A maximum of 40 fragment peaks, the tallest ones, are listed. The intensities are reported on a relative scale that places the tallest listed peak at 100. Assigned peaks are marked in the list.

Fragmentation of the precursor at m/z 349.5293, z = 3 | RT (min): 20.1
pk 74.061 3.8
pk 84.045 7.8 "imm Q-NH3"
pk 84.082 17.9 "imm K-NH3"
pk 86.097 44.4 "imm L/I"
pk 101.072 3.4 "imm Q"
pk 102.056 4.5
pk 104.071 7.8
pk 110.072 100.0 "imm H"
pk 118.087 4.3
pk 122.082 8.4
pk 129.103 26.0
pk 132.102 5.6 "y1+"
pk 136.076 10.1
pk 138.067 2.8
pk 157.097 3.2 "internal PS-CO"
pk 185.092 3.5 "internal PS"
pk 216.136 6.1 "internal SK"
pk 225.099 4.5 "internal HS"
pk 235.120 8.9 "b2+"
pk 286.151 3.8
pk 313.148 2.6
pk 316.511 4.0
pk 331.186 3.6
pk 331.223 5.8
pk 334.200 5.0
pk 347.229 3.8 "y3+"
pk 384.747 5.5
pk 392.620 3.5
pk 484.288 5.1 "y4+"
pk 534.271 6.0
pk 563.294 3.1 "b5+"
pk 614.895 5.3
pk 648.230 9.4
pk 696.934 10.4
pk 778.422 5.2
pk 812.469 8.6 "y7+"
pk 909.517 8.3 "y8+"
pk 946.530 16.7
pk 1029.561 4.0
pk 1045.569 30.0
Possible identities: {"HPSQLHSKL": "98%"}
Mass error: -0.8 ppm
Share of listed intensity explained: 55%
Source protein: Kinesin-like protein KIF13A (KIF13A, Q9H1H9)
Protein positions: 1779-1787
Organism: Homo sapiens
Precursor neutral mass: 1045.566 Da

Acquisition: Origin (species): Homo sapiens. The peptides were not produced by a protease digestion step. Tandem mass spectra were obtained on orbitrap.